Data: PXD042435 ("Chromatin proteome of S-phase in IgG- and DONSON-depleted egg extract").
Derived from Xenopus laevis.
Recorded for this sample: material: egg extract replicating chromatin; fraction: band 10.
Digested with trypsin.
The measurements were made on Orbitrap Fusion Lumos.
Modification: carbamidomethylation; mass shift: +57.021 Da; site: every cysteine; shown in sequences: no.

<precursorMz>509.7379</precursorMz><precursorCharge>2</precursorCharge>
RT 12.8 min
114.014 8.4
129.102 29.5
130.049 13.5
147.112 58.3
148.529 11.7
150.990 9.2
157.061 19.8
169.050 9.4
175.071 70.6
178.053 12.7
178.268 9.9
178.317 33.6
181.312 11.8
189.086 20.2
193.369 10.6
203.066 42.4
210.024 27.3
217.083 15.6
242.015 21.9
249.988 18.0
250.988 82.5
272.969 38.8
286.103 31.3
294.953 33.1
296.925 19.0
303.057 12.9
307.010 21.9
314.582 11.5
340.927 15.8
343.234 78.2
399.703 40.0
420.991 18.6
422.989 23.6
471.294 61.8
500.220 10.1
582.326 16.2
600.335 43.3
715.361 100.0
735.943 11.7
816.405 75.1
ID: DSTDEGAPVK
How sure: near certain
Lower-ranked matches: -
Modified residues: none | Formula: C41H67N11O19 | Error: -0.2 ppm | Matched intensity: 57% | Cleavages seen: 6 of 9 | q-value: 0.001 | Neutral mass: 1017.461 Da | Stretches of unproven order: D1-S2, G6-A7, P8-V9
Annotation:
114.014 8.4 [n/a]
129.102 29.5 [y1-H2O]
130.049 13.5 [n/a]
147.112 58.3 [y1]
148.529 11.7 [n/a]
150.990 9.2 [n/a]
157.061 19.8 [n/a]
169.050 9.4 [n/a]
175.071 70.6 [a2]
178.053 12.7 [n/a]
178.268 9.9 [n/a]
178.317 33.6 [n/a]
181.312 11.8 [n/a]
189.086 20.2 [internal ST]
193.369 10.6 [n/a]
203.066 42.4 [b2]
210.024 27.3 [n/a]
217.083 15.6 [internal TD]
242.015 21.9 [n/a]
249.988 18.0 [n/a]
250.988 82.5 [n/a]
272.969 38.8 [n/a]
286.103 31.3 [b3-H2O]
294.953 33.1 [n/a]
296.925 19.0 [n/a]
303.057 12.9 [n/a]
307.010 21.9 [n/a]
314.582 11.5 [n/a]
340.927 15.8 [n/a]
343.234 78.2 [y3]
399.703 40.0 [y8-H2O^2]
420.991 18.6 [n/a]
422.989 23.6 [n/a]
471.294 61.8 [y5]
500.220 10.1 [n/a]
582.326 16.2 [y6-H2O]
600.335 43.3 [y6]
715.361 100.0 [y7]
735.943 11.7 [n/a]
816.405 75.1 [y8]